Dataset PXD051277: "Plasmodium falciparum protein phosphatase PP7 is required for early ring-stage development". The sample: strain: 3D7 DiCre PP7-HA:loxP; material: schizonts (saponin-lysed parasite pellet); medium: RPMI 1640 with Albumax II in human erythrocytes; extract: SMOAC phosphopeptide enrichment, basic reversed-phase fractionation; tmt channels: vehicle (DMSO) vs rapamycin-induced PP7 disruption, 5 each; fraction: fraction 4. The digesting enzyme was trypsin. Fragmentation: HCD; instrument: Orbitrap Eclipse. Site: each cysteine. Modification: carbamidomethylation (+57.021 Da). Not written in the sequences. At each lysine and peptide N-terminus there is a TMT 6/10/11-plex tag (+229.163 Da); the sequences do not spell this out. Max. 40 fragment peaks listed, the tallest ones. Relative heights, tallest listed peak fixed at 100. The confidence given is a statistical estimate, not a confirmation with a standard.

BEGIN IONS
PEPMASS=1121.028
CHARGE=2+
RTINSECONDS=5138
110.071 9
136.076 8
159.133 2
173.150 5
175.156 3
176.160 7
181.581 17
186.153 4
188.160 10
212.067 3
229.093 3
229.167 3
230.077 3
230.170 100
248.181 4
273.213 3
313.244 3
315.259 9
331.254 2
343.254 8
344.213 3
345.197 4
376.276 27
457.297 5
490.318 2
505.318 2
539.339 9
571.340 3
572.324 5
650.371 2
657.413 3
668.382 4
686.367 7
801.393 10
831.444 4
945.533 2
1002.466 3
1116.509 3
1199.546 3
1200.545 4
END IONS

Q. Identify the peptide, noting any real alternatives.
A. LNNDDSNNT(+79.97)IYEYK
Probability correct: 95%
Close rivals: none in contention

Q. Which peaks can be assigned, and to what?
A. whole tag = 230.17 | y1 = 376.28 | b5 = 801.39 | a1 = 315.26 | y2 = 539.34 | b1 = 343.25 | Imm-Y = 136.08 | b4 = 686.37 | b2 = 457.30 | y4 = 831.44 | y3 = 668.38 | b9-H3PO4 iso1 = 1200.55 | b9-H3PO4 = 1199.55 | b8 = 1116.51 | b3 = 571.34 | b7 = 1002.47 | y3-H2O = 650.37

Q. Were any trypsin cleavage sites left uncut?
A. Count: 0.